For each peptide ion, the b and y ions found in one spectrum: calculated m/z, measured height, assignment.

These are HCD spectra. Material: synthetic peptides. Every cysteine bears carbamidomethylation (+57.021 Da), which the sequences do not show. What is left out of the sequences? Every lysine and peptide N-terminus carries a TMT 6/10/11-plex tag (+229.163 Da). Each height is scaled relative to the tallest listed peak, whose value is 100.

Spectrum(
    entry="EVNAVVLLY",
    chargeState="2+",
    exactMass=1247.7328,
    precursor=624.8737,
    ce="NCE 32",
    masses=[1067.666,954.582,841.498,742.430,643.361,572.324,458.281,295.165,182.081],
    heights=[2,40,100,86,41,5,2,9,5],
    ann=["b8","b7","b6","b5","b4","b3","b2","y2","y1"]
)

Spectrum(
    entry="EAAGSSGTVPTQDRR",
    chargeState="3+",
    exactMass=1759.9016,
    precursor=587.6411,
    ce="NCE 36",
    masses=[1430.696,989.510,890.442,871.474,793.902,789.394,772.406,732.373,701.855,675.353,666.337,645.341,630.818,558.791,558.308,515.275,501.287,486.765,446.247,436.241,430.250,386.707,359.213,331.220,223.627,175.119,166.114],
    heights=[18,18,50,3,12,29,29,15,20,2,6,22,5,2,14,5,11,3,1,9,7,49,12,24,1,25,100],
    ann=["b13","b9","b8","y7","b14++","b7","y6","b6","y14++","y5","y13++","b5","y12++","y10++","b4","y9++","b3","y8++","y3","y7++","b2","y6++","b1","y2","y3++","y1","y2++"]
)

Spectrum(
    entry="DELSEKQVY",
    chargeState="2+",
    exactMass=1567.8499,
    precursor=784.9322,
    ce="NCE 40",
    masses=[1224.667,1095.625,982.541,895.509,803.398,766.466,694.395,674.356,644.861,587.324,580.832,474.240,345.197,182.081],
    heights=[8,8,16,6,42,22,21,43,53,44,36,92,100,4],
    ann=["y8","y7","y6","y5","b5","y4","b8++","b4","b7++","b3","b6++","b2","b1","y1"]
)

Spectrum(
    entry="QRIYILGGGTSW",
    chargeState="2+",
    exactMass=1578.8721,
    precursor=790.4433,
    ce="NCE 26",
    masses=[1375.790,1288.757,1222.658,1187.710,1130.688,1073.667,1016.645,903.561,688.398,677.325,644.882,627.414,594.359,564.241,514.330,508.826,292.129,205.097],
    heights=[14,23,10,9,7,8,38,19,100,13,57,7,13,16,7,16,32,11],
    ann=["b11","b10","y11","b9","b8","b7","b6","b5","b11++","y7","b10++","b3","b9++","y6","b2","b6++","y2","y1"]
)